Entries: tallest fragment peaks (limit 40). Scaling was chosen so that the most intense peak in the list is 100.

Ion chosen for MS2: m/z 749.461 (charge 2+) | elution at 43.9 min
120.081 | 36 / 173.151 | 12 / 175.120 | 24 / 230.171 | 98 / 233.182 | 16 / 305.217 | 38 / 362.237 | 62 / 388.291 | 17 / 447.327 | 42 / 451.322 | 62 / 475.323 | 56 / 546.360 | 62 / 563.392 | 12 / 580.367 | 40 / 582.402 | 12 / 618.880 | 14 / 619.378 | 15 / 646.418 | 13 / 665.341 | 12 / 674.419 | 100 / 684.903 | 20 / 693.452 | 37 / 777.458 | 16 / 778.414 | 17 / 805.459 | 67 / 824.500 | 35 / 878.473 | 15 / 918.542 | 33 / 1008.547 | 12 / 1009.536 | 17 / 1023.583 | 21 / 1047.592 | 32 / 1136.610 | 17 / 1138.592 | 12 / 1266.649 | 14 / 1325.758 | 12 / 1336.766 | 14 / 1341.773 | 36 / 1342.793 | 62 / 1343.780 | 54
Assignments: 305.22 cleaved tag; 362.24 b1+; 447.33 a2+; 451.32 y1+; 475.32 b2+; 546.36 b3+; 580.37 y2+; 674.42 b4+; 693.45 y3+; 805.46 b5+; 824.50 y4+; 918.54 b6+; 1023.58 y6+; 1047.59 b7+
Potential peptides:
  [+304.2071]-GIAQMLEK[+304.2071] (fairly confident, 90%)
Modifications: a TMTpro tag on the N-terminus and a TMTpro tag on K8 | Theoretical neutral mass: 1496.8882 Da | Intensity explained: 53% | Bonds covered: 7 of 7 | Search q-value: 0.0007 | Precursor neutral mass: 1496.907 Da | Stretches of unproven order: none

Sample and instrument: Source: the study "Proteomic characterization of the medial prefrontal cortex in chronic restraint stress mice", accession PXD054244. Source organism: Mus musculus. The protease here was trypsin. Note that the instrument was Orbitrap Fusion Lumos.